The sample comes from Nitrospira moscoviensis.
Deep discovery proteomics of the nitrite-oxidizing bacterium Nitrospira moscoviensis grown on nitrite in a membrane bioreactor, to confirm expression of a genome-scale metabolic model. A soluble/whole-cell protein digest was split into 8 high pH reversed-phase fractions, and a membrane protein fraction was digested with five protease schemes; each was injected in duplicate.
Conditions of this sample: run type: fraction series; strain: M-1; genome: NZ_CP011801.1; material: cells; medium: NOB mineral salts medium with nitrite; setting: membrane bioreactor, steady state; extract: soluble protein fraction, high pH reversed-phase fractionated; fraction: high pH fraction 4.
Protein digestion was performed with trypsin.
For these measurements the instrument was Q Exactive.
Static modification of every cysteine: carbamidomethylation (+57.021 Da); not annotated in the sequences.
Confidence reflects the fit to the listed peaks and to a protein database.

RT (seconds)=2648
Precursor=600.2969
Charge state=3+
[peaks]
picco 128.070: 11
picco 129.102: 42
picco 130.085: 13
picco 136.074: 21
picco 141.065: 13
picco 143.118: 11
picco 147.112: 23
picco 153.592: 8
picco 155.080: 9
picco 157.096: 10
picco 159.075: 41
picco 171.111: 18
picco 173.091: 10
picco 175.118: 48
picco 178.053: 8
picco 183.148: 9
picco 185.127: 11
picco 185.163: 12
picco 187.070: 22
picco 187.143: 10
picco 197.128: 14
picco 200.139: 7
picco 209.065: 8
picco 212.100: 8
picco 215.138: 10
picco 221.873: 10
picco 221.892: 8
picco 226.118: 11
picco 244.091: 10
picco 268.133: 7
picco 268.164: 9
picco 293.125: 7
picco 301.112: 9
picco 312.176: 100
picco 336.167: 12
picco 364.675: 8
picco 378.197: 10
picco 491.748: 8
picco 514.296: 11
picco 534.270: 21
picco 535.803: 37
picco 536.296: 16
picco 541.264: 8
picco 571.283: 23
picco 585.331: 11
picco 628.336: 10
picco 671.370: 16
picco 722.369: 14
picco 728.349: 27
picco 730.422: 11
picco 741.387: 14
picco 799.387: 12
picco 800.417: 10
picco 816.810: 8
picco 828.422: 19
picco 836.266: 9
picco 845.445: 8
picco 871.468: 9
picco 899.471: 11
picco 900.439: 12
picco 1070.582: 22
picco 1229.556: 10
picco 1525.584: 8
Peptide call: RLGEDLGSATAGHMIDR
ID confidence: secure, 99%
Other candidates: none in contention
Chemical formula: C73H123N25O26S | Theoretical neutral mass: 1797.8792 Da | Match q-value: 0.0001 | Protein match: VWFA domain-containing protein (NITMOv2_4068, A0A0K2GIM2) | Residues: 13-29 | Organism: Nitrospira moscoviensis | Observed mass: 1797.869 Da | Residues the ladder does not order: R1-D5, L6-G7, M14-D16
Explained peaks: 175.118 y1, 728.349 y6, 571.283 b5, 534.270 y4, 828.422 b8, 741.387 b7, 900.439 y8, 799.387 y7, 336.167 y5 2+, 899.471 b9, 871.468 a9, 491.748 b10-H2O 2+, 364.675 y6 2+